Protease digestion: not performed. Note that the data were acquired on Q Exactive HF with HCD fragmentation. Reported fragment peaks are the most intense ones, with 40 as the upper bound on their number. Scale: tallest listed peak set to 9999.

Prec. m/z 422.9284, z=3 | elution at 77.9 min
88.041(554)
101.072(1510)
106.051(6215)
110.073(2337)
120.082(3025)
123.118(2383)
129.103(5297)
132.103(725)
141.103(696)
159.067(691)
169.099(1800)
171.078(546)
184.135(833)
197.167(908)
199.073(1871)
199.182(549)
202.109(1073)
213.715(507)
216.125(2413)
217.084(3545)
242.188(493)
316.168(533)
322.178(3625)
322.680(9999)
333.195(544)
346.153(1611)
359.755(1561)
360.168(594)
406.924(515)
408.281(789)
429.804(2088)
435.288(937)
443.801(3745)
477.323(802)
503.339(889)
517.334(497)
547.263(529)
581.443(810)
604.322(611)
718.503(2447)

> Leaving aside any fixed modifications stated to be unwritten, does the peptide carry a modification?
No modification to report.

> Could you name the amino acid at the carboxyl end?
S, serine.

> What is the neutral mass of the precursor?
1265.763 Da, found by subtracting 1.00728 from the m/z and multiplying the difference by 3.

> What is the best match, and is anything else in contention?
* KLLLLHPAFQS	very high, 99%

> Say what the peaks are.
88.041: y1-18, 101.072: Imm-Q, 106.051: y1, 110.073: Imm-H, 120.082: Imm-F, 217.084: y2-17, 242.188: b2, 316.168: int. PAF, 359.755: b6(2+), 408.281: b7(2+), 435.288: b8-17(2+), 443.801: b8(2+), 477.323: int. LLLH, 517.334: b9(2+), 581.443: b5, 718.503: b6

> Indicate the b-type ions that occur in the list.
b2, b5, b6, b7, b8 and b9.

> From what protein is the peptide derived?
Metal cation symporter ZIP14 (SLC39A14, Q15043), residues 2 to 12.